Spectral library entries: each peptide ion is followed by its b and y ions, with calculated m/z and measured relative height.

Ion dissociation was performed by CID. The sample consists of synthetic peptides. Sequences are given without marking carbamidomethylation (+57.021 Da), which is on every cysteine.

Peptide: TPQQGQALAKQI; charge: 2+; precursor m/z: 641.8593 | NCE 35
```
(199.108 : 2) "b2"
(260.160 : 28) "y2"
(327.166 : 4) "b3"
(386.240 : 2) "y7²⁺"
(388.255 : 43) "y3"
(414.751 : 1) "y8²⁺"
(455.225 : 29) "b4"
(459.293 : 54) "y4"
(512.246 : 17) "b5"
(542.809 : 37) "y10²⁺"
(572.377 : 19) "y5"
(576.312 : 89) "b11²⁺"
(591.336 : 31) "y11²⁺"
(643.414 : 1) "y6"
(711.342 : 17) "b7"
(771.472 : 5) "y7"
(824.426 : 37) "b8"
(828.494 : 31) "y8"
(895.463 : 64) "b9"
(956.552 : 13) "y9"
(1023.558 : 100) "b10"
(1084.611 : 7) "y10"
```

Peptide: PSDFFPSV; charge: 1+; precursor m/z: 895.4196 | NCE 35
```
(300.119 : 21) "b3"
(302.171 : 7) "y3"
(447.187 : 14) "b4"
(449.239 : 9) "y4"
(594.256 : 100) "b5"
(596.308 : 1) "y5"
(691.309 : 8) "b6"
(778.341 : 10) "b7"
```

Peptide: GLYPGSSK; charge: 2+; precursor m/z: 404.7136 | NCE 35
```
(171.113 : 25) "b2"
(319.661 : 41) "y6²⁺"
(334.176 : 51) "b3"
(378.198 : 2) "y4"
(475.251 : 97) "y5"
(638.314 : 100) "y6"
```